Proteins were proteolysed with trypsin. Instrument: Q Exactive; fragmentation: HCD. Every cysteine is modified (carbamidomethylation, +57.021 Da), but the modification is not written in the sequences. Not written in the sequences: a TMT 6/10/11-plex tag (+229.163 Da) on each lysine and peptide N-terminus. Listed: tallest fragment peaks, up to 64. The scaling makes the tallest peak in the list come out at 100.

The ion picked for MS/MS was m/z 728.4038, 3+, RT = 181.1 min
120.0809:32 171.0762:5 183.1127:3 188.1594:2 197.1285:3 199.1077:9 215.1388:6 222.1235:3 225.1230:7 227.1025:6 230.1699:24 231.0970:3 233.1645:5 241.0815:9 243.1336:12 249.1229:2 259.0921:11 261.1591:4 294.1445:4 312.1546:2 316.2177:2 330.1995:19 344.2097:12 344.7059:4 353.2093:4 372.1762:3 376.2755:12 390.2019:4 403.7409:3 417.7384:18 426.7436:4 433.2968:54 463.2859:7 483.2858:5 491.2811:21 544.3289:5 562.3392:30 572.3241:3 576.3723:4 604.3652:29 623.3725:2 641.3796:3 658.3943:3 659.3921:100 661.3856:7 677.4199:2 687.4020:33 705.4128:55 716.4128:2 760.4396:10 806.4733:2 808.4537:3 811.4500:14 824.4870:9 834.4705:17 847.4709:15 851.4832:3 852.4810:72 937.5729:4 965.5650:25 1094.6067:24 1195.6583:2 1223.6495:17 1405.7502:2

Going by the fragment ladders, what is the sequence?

For the precursor at m/z 728.4038 in charge state 3+, the neutral mass is 2182.190 Da.

y fragments, read from the C-terminus, starting with one water and one proton (19.018):
y1 376.2755: +357.2577 = K(+229.16)
y2 433.2968: +57.0213 = G
y3 562.3392: +129.0424 = E
y4 659.3921: +97.0529 = P
y5 760.4396: +101.0475 = T
y6 847.4709: +87.0313 = S
MH+ - last y ion: 1335.73 = unidentified residues

b-ion ladder, read starting at the N-terminus, from a single proton (1.007):
b1 344.2097: +343.2024 = N with the terminal +229.16
b2 491.2811: +147.0714 = F
b3 604.3652: +113.0841 = L/I
b4 705.4128: +101.0476 = T
b5 852.4810: +147.0682 = F
b6 965.5650: +113.0840 = L/I
b7 1094.6067: +129.0417 = E
b8 1223.6495: +129.0428 = E

The complement of y 847.4709 lies 113.08 from b 1223.6495: L/I

The match is the peptide NFLTFLEELSTPEGK. Its calculated mass is 2182.193 Da. Note that the steps do not separate L from I.

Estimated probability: 99%
Annotation:
immonium F 120.0809
internal-LT-H2O 197.1285
internal-TP 199.1077
internal-LT 215.1388
internal-LE-H2O 225.1230
internal-PE 227.1025
cleaved tag 230.1699
internal-EE-CO 231.0970
internal-FL-CO 233.1645
internal-EE-H2O 241.0815
internal-LE 243.1336
internal-TF 249.1229
internal-EE 259.0921
internal-FL 261.1591
a1 316.2177
y4²⁺ 330.1995
b1 344.2097
internal-LEE 372.1762
y1 376.2755
internal-FLE 390.2019
y2 433.2968
a2 463.2859
b2 491.2811
y3-H2O 544.3289
y3 562.3392
a3 576.3723
b3 604.3652
y4-H2O 641.3796
y4 659.3921
a4 677.4199
b4-H2O 687.4020
b4 705.4128
y5 760.4396
a5 824.4870
b5-H2O 834.4705
y6 847.4709
b5 852.4810
a6 937.5729
b6 965.5650
b7 1094.6067
a8 1195.6583
b8 1223.6495
b10-H2O 1405.7502